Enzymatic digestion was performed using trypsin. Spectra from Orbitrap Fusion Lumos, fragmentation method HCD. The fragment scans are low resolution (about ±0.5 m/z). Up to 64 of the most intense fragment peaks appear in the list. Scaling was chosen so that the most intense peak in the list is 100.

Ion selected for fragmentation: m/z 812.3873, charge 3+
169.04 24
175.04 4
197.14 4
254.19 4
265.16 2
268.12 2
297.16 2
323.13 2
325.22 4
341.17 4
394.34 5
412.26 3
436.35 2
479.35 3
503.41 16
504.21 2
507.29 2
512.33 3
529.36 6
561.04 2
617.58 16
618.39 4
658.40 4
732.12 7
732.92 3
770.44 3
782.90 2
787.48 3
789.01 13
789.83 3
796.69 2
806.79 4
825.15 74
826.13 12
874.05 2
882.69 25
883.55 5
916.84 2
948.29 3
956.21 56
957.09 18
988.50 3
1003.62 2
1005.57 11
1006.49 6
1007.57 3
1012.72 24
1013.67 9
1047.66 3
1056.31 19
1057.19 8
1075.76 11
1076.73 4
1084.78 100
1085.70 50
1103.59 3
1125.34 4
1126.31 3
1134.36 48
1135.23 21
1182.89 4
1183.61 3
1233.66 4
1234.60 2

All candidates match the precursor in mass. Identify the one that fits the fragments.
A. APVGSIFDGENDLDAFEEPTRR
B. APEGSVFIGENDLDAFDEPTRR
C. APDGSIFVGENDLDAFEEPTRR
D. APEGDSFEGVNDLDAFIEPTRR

A, APVGSIFDGENDLDAFEEPTRR.

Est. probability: 99%
Peak assignments: 1084.78 is y19++, 825.15 is y14++ or b16++, 956.21 is y16++, 1134.36 is y20++, 882.69 is y15++, 169.04 is b2, 1012.72 is y17++, 1056.31 is y18++, 617.58 is y10++, 503.41 is y8++, 789.01 is y21+++, 1075.76 is y19-H2O++, 1005.57 is y8, 732.12 is y12++, 1006.49 is y8 13C, 529.36 is y4, 1182.89 is y21++, 325.22 is b4, 175.04 is y1, 1233.66 is y10, 1103.59 is y9-NH3, 512.33 is y4-NH3, 412.26 is b5, 988.50 is y8-NH3, 507.29 is b6-H2O, 796.69 is y13++, 561.04 is y9++, 268.12 is b3, 1234.60 is y10 13C